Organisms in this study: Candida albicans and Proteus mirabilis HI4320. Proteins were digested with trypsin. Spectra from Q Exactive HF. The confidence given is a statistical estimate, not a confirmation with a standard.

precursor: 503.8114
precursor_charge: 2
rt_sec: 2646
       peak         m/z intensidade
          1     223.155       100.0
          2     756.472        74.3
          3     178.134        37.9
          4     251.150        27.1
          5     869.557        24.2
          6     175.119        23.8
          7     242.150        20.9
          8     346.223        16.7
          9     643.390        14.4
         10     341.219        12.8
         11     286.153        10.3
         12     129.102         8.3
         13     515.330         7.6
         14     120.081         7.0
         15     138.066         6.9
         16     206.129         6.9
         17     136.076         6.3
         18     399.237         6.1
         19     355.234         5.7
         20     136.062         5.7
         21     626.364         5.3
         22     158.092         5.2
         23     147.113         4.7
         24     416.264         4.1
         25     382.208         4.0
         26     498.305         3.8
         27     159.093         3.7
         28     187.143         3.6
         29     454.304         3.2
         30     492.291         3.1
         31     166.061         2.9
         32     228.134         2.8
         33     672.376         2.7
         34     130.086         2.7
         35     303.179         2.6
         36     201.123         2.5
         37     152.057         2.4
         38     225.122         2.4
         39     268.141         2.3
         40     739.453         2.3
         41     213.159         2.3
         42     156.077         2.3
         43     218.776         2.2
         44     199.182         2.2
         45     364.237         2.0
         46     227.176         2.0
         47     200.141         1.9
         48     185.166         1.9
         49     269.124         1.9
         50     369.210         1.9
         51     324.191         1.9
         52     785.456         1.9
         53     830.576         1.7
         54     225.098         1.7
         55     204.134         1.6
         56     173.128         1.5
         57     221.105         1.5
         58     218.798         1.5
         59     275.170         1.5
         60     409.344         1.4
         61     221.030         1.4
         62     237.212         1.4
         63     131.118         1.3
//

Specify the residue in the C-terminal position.
Arginine, written R.

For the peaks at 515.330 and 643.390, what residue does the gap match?
The spacing comes out at 128.060. That corresponds to glutamine (Q), residue mass 128.059.

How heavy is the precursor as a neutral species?
By the relation M = (m/z − 1.00728) × 2, M is 1005.608 Da.

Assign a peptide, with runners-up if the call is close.
* HILQVLQR, 99%

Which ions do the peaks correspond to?
- 158.092: y1-NH3
- 175.119: y1
- 185.166: internal VL-CO
- 199.182: internal IL-CO
- 200.141: internal QV-CO
- 213.159: internal VL
- 223.155: a2
- 227.176: internal IL
- 228.134: internal QV
- 242.150: internal LQ
- 251.150: b2
- 286.153: y2-NH3
- 303.179: y2
- 341.219: internal LQV
- 346.223: b3-H2O
- 355.234: internal ILQ
- 364.237: b3
- 399.237: y3-NH3
- 416.264: y3
- 454.304: internal ILQV
- 492.291: b4
- 498.305: y4-NH3
- 515.330: y4
- 626.364: y5-NH3
- 643.390: y5
- 739.453: y6-NH3
- 756.472: y6
- 869.557: y7

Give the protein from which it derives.
AsnC-family transcriptional regulator (PMI1431, B4EX66, Proteus mirabilis), residues 11 to 18.

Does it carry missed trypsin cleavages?
No site was missed.

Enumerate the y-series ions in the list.
y1, y2, y3, y4, y5, y6 and y7.

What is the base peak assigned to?
At m/z 223.155 the ion is a2, which denotes the first 2 residues (HI), charge 1+, minus CO.